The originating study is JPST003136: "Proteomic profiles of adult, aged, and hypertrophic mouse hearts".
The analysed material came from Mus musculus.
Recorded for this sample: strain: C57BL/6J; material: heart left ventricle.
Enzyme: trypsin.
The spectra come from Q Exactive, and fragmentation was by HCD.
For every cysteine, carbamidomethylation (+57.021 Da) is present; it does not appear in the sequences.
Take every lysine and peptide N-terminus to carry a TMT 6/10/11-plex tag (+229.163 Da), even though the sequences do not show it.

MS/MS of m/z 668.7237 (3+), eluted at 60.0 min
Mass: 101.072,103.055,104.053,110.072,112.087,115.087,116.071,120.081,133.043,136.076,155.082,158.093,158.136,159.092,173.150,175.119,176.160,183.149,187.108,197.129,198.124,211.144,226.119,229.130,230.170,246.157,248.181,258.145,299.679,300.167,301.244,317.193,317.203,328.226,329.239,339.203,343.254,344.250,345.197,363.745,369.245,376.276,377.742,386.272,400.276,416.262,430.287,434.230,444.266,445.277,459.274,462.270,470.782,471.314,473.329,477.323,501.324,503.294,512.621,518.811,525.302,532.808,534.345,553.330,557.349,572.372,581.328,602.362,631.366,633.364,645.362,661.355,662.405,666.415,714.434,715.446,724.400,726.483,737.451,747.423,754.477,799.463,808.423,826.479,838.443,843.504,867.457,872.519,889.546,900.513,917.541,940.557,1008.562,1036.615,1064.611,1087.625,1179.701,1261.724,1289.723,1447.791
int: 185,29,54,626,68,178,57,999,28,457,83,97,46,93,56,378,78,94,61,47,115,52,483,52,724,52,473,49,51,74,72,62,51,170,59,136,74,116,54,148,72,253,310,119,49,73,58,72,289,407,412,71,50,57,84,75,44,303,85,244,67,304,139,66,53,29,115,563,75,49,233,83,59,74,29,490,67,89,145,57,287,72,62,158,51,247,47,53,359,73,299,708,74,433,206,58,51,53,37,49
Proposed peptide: RPSIAYFPQIVSVAAR
Estimated probability: 99%
Error: -1.3 ppm; Protein: Isochorismatase domain-containing protein 2A (Isoc2a, P85094); Organism: Mus musculus; Residues the ladder does not order: P2-A5
Annotated peaks: immonium F at 120.081; whole tag at 230.170; y9 at 940.557; y6 at 602.362; y7 at 715.446; internal PQ at 226.119; immonium Y at 136.076; a7 at 1036.615; b6++ at 459.274; y1 at 175.119; a6 at 889.546; b5++ at 377.742; b7++ at 532.808; y5 at 503.294; b6 at 917.541; b5 at 754.477; y8 at 843.504; b9++ at 645.362; b7 at 1064.611; immonium Q at 101.072; y8-NH3 at 826.479; b5-NH3 at 737.451; internal PQI at 339.203; b1 at 386.272; internal PQ-CO at 198.124; y1-NH3 at 158.093; a5 at 726.483; b4-NH3 at 666.415; y3-NH3 at 300.167; y4 at 416.262; b6-NH3 at 900.513; y9-NH3++ at 462.270; immonium R-NH3 at 112.087; internal PQIVS at 525.302; b3-NH3 at 553.330; y3 at 317.193; internal VS at 187.108; y10 at 1087.625; a9 at 1261.724; y2 at 246.157; y2-NH3 at 229.130; y9++ at 470.782; internal SVA at 258.145; b9 at 1289.723